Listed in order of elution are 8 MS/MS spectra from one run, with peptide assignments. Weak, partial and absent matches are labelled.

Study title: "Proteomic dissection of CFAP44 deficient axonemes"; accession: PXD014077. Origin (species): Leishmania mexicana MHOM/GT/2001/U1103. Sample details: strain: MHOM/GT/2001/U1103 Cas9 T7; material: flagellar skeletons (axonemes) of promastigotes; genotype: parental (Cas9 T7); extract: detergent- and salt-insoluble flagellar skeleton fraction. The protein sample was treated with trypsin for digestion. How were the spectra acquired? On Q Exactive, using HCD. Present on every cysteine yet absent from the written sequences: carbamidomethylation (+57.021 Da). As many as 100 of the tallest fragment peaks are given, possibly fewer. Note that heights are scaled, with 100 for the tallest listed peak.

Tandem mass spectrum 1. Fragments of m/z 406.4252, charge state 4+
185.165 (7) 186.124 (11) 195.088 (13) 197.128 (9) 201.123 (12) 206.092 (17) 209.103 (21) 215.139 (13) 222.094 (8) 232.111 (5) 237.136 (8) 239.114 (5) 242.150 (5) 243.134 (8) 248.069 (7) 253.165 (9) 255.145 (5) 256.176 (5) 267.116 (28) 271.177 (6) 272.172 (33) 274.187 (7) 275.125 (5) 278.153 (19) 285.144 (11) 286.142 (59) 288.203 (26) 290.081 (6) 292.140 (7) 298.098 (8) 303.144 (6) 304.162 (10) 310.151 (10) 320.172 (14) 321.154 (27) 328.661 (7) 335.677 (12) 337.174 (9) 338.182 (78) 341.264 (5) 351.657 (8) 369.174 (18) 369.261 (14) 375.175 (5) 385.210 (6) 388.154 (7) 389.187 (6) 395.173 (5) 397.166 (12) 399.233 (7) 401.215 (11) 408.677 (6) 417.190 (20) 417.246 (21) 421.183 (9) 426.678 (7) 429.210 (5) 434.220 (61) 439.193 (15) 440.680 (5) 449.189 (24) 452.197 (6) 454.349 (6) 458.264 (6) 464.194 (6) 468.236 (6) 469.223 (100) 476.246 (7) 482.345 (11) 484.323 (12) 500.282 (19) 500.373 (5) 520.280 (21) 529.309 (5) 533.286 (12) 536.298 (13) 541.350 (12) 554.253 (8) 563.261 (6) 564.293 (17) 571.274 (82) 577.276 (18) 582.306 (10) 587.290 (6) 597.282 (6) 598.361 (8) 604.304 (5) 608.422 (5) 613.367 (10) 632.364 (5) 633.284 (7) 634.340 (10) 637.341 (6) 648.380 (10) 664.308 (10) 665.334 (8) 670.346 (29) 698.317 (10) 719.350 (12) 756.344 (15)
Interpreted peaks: [(469.223, "y3"), (338.182, "y2"), (321.154, "y2-NH3"), (564.293, "y4-H2O"), (320.172, "y2-H2O"), (195.088, "b2"), (582.306, "y4"), (351.657, "b6-H2O 2+"), (633.284, "b5"), (452.197, "y3-NH3"), (468.236, "b4-H2O"), (440.680, "b7 2+")]
Candidate: HGKYM[+15.9949]SCCLMYR with an M+1 precursor
Conf.: confident

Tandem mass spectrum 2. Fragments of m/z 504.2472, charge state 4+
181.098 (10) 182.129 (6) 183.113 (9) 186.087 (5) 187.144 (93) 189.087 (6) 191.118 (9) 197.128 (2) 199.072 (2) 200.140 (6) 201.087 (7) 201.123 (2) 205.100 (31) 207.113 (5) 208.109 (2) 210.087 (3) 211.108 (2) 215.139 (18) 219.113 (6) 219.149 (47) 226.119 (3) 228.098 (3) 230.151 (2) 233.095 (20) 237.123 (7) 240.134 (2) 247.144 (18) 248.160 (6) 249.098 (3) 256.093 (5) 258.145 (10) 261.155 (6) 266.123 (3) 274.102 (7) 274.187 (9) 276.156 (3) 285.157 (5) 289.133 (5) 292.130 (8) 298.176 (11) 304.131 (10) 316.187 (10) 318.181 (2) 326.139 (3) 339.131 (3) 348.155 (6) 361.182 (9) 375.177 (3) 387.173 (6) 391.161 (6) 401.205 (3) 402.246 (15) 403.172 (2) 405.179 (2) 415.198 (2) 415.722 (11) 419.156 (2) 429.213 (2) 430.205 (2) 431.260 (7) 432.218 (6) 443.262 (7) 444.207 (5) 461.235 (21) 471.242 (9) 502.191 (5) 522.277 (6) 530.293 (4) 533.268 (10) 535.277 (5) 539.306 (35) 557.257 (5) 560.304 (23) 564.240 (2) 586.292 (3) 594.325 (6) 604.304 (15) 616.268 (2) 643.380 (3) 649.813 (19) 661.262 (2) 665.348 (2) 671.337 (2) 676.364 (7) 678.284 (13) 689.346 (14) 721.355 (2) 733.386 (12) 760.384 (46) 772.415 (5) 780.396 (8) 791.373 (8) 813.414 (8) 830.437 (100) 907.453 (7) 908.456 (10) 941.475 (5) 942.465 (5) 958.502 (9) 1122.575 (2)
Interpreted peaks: [(830.437, "y7"), (187.144, "a2"), (539.306, "y4"), (215.139, "b2"), (402.246, "y3"), (733.386, "y6"), (415.722, "y7 2+"), (298.176, "b3-H2O"), (316.187, "b3"), (304.131, "internal-TMA"), (471.242, "y8-NH3 2+"), (274.187, "y2"), (958.502, "y8"), (813.414, "y7-NH3"), (274.102, "internal-TN[+0.9840]G"), (676.364, "y5"), (522.277, "y4-NH3"), (256.093, "internal-TN[+0.9840]G-H2O"), (557.257, "internal-PGHHQ"), (941.475, "y8-NH3"), (429.213, "b4-H2O"), (197.128, "b2-H2O"), (405.179, "internal-TMAT")]
Candidate: TITMATN[+0.9840]GTYQPGHHQVR with an M+1 precursor
Conf.: probable

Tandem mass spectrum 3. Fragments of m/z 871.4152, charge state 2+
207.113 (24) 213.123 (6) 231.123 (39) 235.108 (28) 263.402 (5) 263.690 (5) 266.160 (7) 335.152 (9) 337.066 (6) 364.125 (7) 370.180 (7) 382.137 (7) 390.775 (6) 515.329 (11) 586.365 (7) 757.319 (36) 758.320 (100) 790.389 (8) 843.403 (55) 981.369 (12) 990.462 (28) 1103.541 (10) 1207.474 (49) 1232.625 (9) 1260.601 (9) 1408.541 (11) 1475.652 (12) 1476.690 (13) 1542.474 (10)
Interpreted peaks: [(990.462, "y9"), (1475.652, "y13"), (515.329, "y5"), (1103.541, "y10"), (790.389, "y7"), (266.160, "b2")]
Candidate: KHEDQIAECDAVLGR with an M+1 precursor
Conf.: possible
Also possible: KHEDQ[+0.9840]IAECDAVLGR - unlikely
Either deamidation, or the instrument picked a heavier isotope.

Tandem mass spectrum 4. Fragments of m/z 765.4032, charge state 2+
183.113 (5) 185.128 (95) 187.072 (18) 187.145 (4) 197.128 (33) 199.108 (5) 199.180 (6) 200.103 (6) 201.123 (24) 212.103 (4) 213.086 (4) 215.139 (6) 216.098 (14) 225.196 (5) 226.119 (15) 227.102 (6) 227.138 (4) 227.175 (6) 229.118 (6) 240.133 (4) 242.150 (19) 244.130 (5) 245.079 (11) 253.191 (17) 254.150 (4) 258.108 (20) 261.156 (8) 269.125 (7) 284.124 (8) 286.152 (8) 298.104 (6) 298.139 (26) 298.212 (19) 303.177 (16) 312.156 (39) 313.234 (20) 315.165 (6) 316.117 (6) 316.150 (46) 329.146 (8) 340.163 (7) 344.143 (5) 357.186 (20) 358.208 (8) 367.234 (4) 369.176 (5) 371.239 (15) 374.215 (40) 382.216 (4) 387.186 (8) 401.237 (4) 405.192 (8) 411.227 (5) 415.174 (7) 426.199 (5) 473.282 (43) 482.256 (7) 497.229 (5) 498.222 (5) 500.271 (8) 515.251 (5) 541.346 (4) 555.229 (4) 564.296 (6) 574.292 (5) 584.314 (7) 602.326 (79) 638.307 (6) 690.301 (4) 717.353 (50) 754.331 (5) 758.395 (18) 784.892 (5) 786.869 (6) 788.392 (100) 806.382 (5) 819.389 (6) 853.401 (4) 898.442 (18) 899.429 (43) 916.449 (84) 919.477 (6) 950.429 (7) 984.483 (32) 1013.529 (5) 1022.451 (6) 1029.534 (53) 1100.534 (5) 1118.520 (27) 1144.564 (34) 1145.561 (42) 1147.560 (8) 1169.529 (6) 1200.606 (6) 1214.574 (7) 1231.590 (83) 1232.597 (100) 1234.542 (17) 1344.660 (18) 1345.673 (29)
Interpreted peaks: [(788.392, "y7"), (1232.597, "y11 isotope"), (185.128, "b2"), (916.449, "y8"), (1231.590, "y11"), (602.326, "y5"), (1029.534, "y9"), (717.353, "y6"), (316.150, "internal-LSD"), (473.282, "y4"), (899.429, "y8-NH3"), (1145.561, "y10 isotope"), (374.215, "y3"), (1144.564, "y10"), (298.139, "internal-LSD-H2O"), (201.123, "internal-LS"), (357.186, "y3-NH3"), (242.150, "internal-LQ"), (298.212, "b3"), (187.072, "internal-AD"), (898.442, "y8-H2O"), (303.177, "y2"), (245.079, "internal-DE"), (500.271, "b5"), (286.152, "y2-NH3"), (584.314, "y5-H2O"), (1214.574, "y11-NH3"), (482.256, "b5-H2O"), (199.180, "internal-LL-CO"), (227.175, "internal-LL"), (229.118, "internal-DL"), (200.103, "internal-QA"), (344.143, "internal-DEV"), (183.113, "internal-LS-H2O"), (367.234, "b4-H2O")]
Candidate: ALLSDLQADEVAQR with an M+1 precursor
Conf.: confident

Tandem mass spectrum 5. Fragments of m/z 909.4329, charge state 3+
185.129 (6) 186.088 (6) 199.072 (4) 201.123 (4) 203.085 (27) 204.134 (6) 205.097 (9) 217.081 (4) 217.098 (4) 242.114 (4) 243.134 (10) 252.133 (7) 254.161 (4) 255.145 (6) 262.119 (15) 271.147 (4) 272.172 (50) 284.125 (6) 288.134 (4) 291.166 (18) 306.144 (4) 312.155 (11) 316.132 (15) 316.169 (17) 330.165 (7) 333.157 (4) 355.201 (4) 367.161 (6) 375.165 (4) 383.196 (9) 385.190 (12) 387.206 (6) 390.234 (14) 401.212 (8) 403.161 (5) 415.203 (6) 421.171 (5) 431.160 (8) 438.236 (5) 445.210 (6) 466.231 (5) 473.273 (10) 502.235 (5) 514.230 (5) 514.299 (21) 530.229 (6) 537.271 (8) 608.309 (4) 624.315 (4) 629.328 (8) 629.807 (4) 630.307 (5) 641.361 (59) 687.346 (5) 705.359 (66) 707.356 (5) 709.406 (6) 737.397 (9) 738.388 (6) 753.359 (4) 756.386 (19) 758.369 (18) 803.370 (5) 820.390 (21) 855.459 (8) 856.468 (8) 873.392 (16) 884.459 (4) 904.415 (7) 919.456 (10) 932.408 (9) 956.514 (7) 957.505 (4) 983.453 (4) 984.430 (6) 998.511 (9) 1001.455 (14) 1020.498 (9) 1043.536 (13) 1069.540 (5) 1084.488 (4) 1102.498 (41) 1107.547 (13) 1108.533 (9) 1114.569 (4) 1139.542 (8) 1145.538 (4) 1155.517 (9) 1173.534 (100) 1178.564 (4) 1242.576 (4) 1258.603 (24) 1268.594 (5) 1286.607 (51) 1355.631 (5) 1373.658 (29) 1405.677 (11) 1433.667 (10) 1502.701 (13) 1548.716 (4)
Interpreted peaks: [(705.359, "y7"), (641.361, "y7-CH4SO"), (1286.607, "b12"), (1258.603, "a12"), (820.390, "y8"), (756.386, "y8-CH4SO"), (291.166, "y3"), (316.132, "internal-PAM[+15.9949]"), (390.234, "y4"), (1107.547, "y11"), (1043.536, "y11-CH4SO"), (1405.677, "a13"), (312.155, "internal-VDP"), (919.456, "y9"), (1433.667, "b13"), (473.273, "y5-CH4SO"), (205.097, "b2"), (932.408, "b8"), (1155.517, "b11-H2O"), (1020.498, "y10"), (856.468, "y9-CH4SO isotope"), (537.271, "y5"), (431.160, "internal-DPAM[+15.9949]"), (855.459, "y9-CH4SO"), (904.415, "a8"), (204.134, "y2"), (284.125, "internal-DPA"), (415.203, "internal-PAM[+15.9949]V"), (421.171, "b4"), (687.346, "y7-H2O"), (1268.594, "b12-H2O"), (403.161, "b4-H2O"), (502.235, "y10-NH3 2+"), (803.370, "b7"), (333.157, "internal-FNA"), (1178.564, "y12"), (288.134, "b3-H2O"), (1114.569, "y12-CH4SO"), (242.114, "internal-PSG"), (306.144, "b3"), (608.309, "y6")]
Candidate: FGTDEPREPSGLFNASTVDPAM[+15.9949]VSGK with an M+1 precursor
Conf.: probable
Also possible: FGTDEPREPSGLFN[+0.9840]ASTVDPAM[+15.9949]VSGK - unlikely
Either deamidation, or the instrument picked a heavier isotope.

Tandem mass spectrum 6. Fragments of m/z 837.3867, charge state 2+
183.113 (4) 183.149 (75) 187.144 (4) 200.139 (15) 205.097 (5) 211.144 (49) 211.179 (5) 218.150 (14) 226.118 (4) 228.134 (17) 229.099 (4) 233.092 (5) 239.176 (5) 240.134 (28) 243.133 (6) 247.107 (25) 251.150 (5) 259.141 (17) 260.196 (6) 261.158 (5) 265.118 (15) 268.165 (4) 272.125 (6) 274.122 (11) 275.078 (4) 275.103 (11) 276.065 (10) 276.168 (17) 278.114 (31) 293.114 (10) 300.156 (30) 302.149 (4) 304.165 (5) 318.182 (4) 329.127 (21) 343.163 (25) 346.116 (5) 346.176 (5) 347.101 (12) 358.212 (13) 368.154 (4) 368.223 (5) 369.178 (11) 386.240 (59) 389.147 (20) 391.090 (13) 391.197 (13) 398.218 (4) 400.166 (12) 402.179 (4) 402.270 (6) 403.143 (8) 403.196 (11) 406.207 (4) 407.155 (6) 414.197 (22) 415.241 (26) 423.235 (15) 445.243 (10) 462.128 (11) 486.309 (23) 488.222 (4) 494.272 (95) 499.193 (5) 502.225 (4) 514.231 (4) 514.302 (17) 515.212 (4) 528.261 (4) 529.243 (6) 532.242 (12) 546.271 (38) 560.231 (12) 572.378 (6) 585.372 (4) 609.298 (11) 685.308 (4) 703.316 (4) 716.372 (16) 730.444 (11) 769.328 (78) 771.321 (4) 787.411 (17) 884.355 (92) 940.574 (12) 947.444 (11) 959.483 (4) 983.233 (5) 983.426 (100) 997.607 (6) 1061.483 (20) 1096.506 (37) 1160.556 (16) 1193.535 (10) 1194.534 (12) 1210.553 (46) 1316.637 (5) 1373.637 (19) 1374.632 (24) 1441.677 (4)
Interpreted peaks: [(983.426, "y8"), (494.272, "y4"), (884.355, "y7"), (769.328, "y6"), (1210.553, "y10"), (1096.506, "y9"), (300.156, "b3"), (389.147, "internal-EYN-H2O"), (276.168, "y2"), (259.141, "y2-NH3"), (423.235, "y3"), (391.090, "internal-DCD"), (391.197, "internal-YNL"), (560.231, "b5-NH3"), (347.101, "internal-CDA"), (1194.534, "y10-NH3 isotope"), (462.128, "internal-DCDA"), (609.298, "y5"), (1193.535, "y10-NH3"), (407.155, "internal-EYN"), (406.207, "y3-NH3")]
Candidate: GLEYNLVDCDAFTR with an M+1 precursor
Conf.: confident

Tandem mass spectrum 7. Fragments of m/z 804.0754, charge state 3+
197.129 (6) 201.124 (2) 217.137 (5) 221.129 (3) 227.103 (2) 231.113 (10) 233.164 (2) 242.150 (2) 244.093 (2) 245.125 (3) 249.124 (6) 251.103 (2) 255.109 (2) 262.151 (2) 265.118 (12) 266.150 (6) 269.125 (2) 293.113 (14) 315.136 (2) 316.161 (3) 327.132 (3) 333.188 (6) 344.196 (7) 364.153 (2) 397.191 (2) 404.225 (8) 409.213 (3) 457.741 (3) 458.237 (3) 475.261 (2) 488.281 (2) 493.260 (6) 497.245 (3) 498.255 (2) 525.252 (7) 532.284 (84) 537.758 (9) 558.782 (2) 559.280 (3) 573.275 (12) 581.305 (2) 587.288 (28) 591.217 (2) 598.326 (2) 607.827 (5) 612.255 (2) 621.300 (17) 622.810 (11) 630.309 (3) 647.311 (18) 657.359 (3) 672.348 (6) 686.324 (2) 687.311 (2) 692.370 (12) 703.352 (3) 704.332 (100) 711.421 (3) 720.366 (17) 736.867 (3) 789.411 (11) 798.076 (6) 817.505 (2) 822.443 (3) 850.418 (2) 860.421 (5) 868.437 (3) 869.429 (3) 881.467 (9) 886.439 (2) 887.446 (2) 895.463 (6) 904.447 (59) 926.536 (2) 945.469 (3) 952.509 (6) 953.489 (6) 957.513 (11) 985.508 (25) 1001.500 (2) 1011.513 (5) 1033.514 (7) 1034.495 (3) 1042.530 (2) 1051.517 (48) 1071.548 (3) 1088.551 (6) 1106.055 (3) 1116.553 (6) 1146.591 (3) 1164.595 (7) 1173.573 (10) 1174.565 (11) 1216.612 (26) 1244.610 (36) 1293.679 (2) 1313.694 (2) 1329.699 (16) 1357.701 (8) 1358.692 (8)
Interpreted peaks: [(704.332, "y8"), (532.284, "y6"), (904.447, "y10"), (1051.517, "y11"), (1244.610, "b12"), (587.288, "b11 2+"), (1216.612, "a12"), (985.508, "b9"), (647.311, "y7"), (720.366, "b6"), (621.300, "b5"), (1329.699, "a13"), (293.113, "b2"), (692.370, "a6"), (265.118, "a2"), (622.810, "b12 2+"), (957.513, "a9"), (231.113, "internal-FT-H2O"), (1173.573, "b11"), (404.225, "y4"), (1357.701, "b13"), (525.252, "internal-PPAMGA"), (1164.595, "y12"), (1033.514, "y11-H2O"), (333.188, "y3"), (266.150, "internal-PPA"), (1116.553, "b10"), (1088.551, "a10"), (249.124, "internal-FT"), (493.260, "b9 2+"), (197.129, "internal-VP"), (245.125, "y2-NH3"), (1034.495, "y11-NH3"), (409.213, "b7 2+"), (221.129, "internal-FT-CO"), (457.741, "b8 2+"), (559.280, "b10 2+ isotope"), (1146.591, "y12-H2O"), (458.237, "y5-NH3"), (316.161, "y3-NH3"), (364.153, "b3"), (262.151, "y2"), (887.446, "y10-H2O isotope"), (475.261, "y5"), (886.439, "y10-H2O"), (201.124, "internal-TV"), (687.311, "y8-NH3"), (686.324, "y8-H2O"), (244.093, "internal-DGA"), (242.150, "internal-GAL"), (397.191, "internal-PPAM"), (558.782, "b10 2+")]
Candidate: YEATRVPPAMGALFTVGDGAAASR with an M+2 precursor
Conf.: confident

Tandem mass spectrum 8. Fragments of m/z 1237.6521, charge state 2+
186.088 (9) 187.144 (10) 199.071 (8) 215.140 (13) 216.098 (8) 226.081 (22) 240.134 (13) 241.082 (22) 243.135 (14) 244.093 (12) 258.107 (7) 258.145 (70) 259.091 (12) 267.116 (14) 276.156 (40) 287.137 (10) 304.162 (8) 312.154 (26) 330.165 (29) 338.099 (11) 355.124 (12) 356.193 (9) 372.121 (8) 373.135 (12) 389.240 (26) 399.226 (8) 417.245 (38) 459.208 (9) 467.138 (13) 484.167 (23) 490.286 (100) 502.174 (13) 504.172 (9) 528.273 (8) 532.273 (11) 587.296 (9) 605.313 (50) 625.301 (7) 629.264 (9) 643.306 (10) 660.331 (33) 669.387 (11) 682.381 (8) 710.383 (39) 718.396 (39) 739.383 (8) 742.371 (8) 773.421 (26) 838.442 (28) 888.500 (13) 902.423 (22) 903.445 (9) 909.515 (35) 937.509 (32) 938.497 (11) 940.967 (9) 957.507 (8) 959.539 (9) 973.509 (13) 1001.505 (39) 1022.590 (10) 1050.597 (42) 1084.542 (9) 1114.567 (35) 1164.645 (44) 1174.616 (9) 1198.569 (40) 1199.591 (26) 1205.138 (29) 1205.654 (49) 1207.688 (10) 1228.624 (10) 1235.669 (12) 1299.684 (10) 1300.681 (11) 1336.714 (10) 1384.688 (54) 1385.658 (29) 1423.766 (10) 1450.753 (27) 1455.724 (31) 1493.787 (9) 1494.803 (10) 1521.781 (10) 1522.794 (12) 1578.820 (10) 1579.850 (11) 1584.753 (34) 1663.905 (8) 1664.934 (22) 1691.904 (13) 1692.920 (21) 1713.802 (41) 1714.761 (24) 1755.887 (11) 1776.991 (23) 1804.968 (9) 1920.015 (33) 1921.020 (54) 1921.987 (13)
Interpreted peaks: [(490.286, "y4"), (258.145, "y2-H2O"), (1921.020, "b18-CH4SO isotope"), (605.313, "y5"), (1050.597, "b9-CH4SO"), (276.156, "y2"), (710.383, "b6-CH4SO"), (1001.505, "b8"), (718.396, "y6"), (1920.015, "b18-CH4SO"), (937.509, "b8-CH4SO"), (330.165, "internal-IDT"), (838.442, "b7-CH4SO"), (1450.753, "b13-CH4SO"), (312.154, "internal-IDT-H2O"), (389.240, "y3"), (902.423, "b7"), (1692.920, "b16-CH4SO isotope"), (1691.904, "b16-CH4SO"), (888.500, "y8"), (973.509, "a8"), (1235.669, "b11-CH4SO"), (1755.887, "b16"), (1300.681, "b11 isotope"), (1578.820, "b15-CH4SO"), (1299.684, "b11"), (287.137, "internal-NAT"), (1336.714, "b12-CH4SO"), (1228.624, "b10"), (1174.616, "y11"), (587.296, "y5-H2O"), (959.539, "y9"), (356.193, "internal-NAGL"), (459.208, "internal-DTLE"), (399.226, "internal-GLID")]
Candidate: LM[+15.9949]REVEQVLNATNAGLIDTLEK with an M+1 precursor
Conf.: confident